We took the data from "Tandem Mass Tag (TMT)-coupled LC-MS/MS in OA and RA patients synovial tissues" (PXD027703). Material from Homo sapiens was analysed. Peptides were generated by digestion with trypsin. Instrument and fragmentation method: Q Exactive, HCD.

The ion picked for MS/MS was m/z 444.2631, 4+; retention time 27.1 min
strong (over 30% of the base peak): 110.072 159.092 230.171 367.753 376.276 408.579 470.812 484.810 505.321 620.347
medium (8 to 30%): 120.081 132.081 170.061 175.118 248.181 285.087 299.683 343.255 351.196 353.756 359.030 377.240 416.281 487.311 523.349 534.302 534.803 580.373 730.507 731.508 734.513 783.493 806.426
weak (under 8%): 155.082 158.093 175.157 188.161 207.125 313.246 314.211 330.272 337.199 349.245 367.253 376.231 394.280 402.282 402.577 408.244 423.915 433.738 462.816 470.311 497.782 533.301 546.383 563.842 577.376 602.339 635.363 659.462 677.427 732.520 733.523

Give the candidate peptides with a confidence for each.
* (+229.16)-FK(+229.16)PHWDEK(+229.16) (confidence 99%)

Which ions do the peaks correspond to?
[(110.072, "imm. H"), (120.081, "imm. F"), (159.092, "imm. W"), (230.171, "intact tag"), (349.245, "a(1)"), (367.753, "b(2)++"), (376.276, "y(1)"), (377.240, "b(1)"), (416.281, "b(3)++"), (423.915, "b(6)+++"), (484.810, "b(4)++"), (487.311, "y(2)-H2O"), (505.321, "y(2)"), (602.339, "y(3)-H2O"), (620.347, "y(3)"), (635.363, "b(6)++"), (806.426, "y(4)")]

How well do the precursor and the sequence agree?
A theoretical m/z of 444.2618 puts the error at +2.9 ppm.

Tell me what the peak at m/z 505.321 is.
For m/z 505.321, the assignment is y(2): the last 2 residues (EK), charge 1+.

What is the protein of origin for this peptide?
Serpin H1 (SERPINH1, P50454), residues 206 to 213.

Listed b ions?
b1, b2, b3, b4 and b6.